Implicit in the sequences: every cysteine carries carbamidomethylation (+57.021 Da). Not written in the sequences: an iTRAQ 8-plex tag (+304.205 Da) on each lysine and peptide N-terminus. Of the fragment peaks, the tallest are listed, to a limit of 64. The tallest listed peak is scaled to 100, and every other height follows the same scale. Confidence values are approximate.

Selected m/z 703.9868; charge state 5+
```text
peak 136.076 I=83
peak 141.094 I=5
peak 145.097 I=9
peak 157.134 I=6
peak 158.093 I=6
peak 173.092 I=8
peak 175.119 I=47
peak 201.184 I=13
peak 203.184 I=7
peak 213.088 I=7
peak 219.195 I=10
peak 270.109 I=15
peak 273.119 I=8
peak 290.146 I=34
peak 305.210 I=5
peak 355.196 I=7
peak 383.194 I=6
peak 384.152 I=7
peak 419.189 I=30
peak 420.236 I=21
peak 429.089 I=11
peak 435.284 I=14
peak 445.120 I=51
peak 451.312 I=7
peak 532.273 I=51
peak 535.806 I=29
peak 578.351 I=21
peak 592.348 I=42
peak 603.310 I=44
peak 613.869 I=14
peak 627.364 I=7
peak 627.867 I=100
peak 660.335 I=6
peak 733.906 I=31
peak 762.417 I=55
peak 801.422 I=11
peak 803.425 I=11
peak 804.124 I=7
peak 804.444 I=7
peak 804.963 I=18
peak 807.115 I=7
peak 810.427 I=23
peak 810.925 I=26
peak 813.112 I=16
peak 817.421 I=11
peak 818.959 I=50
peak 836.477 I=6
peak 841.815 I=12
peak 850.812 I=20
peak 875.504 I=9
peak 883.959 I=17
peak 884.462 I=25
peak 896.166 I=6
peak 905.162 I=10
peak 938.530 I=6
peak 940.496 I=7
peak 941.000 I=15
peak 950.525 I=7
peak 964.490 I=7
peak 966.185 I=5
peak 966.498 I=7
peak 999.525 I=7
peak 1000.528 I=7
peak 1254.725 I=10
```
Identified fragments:
* 175.119 = y1
* 290.146 = y2
* 419.189 = y3
* 532.273 = y4
* 603.310 = y5
* 803.425 = y7
* 966.498 = y8
* 810.427 = y14²⁺
* 883.959 = y15²⁺
* 940.496 = y16²⁺
* 420.236 = b1
* 535.806 = b3²⁺
* 592.348 = b4²⁺
* 1254.725 = b5
* 627.867 = b5²⁺
* 733.906 = b7²⁺
* 762.417 = b8²⁺
* 818.959 = b9²⁺
* 875.504 = b10²⁺
* 813.112 = b16³⁺
* 850.812 = b17³⁺
* 905.162 = b18³⁺
* 158.093 = y1-NH3
* 273.119 = y2-NH3
* 801.422 = y14-H2O²⁺
* 145.097 = internal AT-CO
* 173.092 = internal AT
* 213.088 = internal PD
* 270.109 = internal PDG
* 383.194 = internal PDGL
* 136.076 = imm Y
* 305.210 = intact tag
* 810.925 = y14²⁺ 13C
* 884.462 = y15²⁺ 13C
Peptide call: DKW(diox)LAPDGLIFPDRATLYVTAIEDR
Estimated probability: 90%
PTMs: dioxidation on W3; Elemental formula: C146[13C]14H251N39[15N]2O47; Theoretical neutral mass: 3514.8921 Da; Precursor mass error: +1.6 ppm; Share of listed intensity explained: 74%; Bonds covered: 17 of 24; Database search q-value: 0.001; Neutral mass: 3514.898 Da

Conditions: The sample was prepared from Rattus rattus. Conditions of this sample: material: INS-1E insulinoma cells; strain: INS-1E. Proteolysis: trypsin. Which instrument and fragmentation? LTQ Orbitrap Velos and HCD.